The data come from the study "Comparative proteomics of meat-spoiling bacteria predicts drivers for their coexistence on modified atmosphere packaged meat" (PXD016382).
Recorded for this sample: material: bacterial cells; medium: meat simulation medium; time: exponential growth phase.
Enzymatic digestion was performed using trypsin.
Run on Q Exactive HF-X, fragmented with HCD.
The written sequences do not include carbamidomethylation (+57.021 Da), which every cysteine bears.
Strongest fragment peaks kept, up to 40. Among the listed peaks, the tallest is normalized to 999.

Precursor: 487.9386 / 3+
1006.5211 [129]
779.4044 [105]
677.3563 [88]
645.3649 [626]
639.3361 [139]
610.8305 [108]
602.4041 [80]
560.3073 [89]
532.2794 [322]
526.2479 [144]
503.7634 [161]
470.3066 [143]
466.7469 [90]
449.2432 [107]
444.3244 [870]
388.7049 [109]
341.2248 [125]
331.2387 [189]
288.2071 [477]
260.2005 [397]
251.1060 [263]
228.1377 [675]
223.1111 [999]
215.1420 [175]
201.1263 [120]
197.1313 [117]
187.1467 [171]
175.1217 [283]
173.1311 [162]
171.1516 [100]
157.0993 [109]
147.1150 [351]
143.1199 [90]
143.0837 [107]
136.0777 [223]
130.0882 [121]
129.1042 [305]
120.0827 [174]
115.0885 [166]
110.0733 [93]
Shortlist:
1) AAVTITEVIDHHR 99%
Mods: none | Formula: C63H104N20O20 | Mass error: +13.9 ppm | Stretches of unproven order: T6-V8, I9-D10
Assignments:
110.0733: immonium H
115.0885: a2
143.0837: b2
175.1217: y1
449.2432: y3
503.7634: y8++
560.3073: y9++
610.8305: y10++
677.3563: y5
1006.5211: y8